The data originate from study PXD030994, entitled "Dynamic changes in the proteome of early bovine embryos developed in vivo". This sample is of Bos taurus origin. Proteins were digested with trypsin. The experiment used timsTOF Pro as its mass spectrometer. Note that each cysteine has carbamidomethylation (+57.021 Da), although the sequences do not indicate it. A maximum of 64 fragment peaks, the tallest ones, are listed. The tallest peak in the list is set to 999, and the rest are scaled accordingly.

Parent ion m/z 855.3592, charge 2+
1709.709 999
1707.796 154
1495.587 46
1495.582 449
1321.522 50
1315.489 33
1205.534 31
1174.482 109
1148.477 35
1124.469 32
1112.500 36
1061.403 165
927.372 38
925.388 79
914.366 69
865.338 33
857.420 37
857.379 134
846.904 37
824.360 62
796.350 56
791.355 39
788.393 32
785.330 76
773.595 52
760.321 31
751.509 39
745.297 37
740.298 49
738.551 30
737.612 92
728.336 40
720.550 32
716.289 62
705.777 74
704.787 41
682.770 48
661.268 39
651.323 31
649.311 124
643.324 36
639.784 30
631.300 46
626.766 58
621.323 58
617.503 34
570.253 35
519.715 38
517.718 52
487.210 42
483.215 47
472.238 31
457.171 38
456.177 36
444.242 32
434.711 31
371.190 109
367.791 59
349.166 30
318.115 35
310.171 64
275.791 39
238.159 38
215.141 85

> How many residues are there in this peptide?
15 residues in total.

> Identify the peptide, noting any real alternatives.
TLSSM[+15.9949]IM[+15.9949]EDTSGDYK
Conf.: secure, 99%
Other possibilities: nothing close

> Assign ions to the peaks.
215.141 b2
310.171 y2
371.190 b4-H2O
472.238 b5-CH4SO
621.323 a6
631.300 b6-H2O
649.311 b6
661.268 y11++
704.787 y12++
785.330 y7
796.350 b7
914.366 y8
925.388 b8
1061.403 y9
1174.482 y10
1321.522 y11
1495.587 y13
1709.709 prec

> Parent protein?
Annexin A8 (ANXA8, Q95L54), residues 302 to 316; it is shared, with other genes numbering 1.

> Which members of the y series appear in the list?
y2, y7, y8, y9, y10, y11, y12 and y13.